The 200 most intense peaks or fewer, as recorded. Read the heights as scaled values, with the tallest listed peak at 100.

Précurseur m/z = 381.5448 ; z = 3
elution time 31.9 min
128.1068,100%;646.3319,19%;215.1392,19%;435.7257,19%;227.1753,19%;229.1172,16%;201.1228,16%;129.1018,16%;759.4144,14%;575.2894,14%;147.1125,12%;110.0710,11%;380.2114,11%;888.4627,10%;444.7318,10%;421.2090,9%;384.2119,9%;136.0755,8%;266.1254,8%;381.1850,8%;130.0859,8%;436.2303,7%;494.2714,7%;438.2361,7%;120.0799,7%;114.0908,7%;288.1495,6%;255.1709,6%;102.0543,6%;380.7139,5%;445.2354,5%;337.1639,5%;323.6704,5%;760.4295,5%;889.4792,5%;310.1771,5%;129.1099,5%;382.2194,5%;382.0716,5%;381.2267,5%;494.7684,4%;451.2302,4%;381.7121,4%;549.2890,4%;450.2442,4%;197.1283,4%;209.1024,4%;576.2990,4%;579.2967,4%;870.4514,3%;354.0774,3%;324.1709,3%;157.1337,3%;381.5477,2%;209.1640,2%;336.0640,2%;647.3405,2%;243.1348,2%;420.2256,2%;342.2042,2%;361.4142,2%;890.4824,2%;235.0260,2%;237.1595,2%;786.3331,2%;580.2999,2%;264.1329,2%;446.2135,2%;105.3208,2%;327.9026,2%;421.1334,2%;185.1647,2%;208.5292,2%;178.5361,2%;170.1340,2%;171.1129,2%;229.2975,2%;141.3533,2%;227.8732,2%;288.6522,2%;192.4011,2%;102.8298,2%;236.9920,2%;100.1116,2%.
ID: (ac)-LVELAHQYK [99%]
Precursor error: -0.5 ppm
Cleavages seen: 8 of 8
From protein: Apolipoprotein B-100 (APOB, P04114)
Protein's organism: Homo sapiens
Peak identities: {"102.0543": "imm E", "110.0710": "imm H", "128.1068": "a1", "129.1018": "y1-H2O", "129.1099": "a1 isotope", "130.0859": "y1-NH3", "136.0755": "imm Y", "147.1125": "y1", "201.1228": "internal-VE-CO", "209.1024": "internal-AH", "215.1392": "internal-EL-CO", "227.1753": "a2", "229.1172": "internal-VE", "237.1595": "b2-H2O", "243.1348": "internal-EL", "255.1709": "b2", "266.1254": "internal-HQ", "288.1495": "y4++", "288.6522": "y4++ isotope", "310.1771": "y2", "323.6704": "y5++", "324.1709": "y5++ isotope", "337.1639": "internal-AHQ", "342.2042": "internal-VEL", "381.5477": "precursor+++", "384.2119": "b3", "420.2256": "y3-H2O", "421.2090": "y3-NH3", "435.7257": "y7-H2O++", "436.2303": "y7-H2O++ isotope", "438.2361": "y3", "444.7318": "y7++", "445.2354": "y7++ isotope", "450.2442": "internal-LAHQ", "451.2302": "internal-ELAH", "494.2714": "y8++", "494.7684": "y8++ isotope", "575.2894": "y4", "646.3319": "y5", "647.3405": "y5 isotope", "759.4144": "y6", "870.4514": "y7-H2O", "888.4627": "y7"}

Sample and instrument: Material from Homo sapiens was analysed. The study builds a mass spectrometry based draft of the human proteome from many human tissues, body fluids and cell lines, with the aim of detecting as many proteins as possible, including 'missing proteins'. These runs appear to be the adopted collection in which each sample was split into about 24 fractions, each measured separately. Digest: trypsin. Spectra were acquired by HCD fragmentation.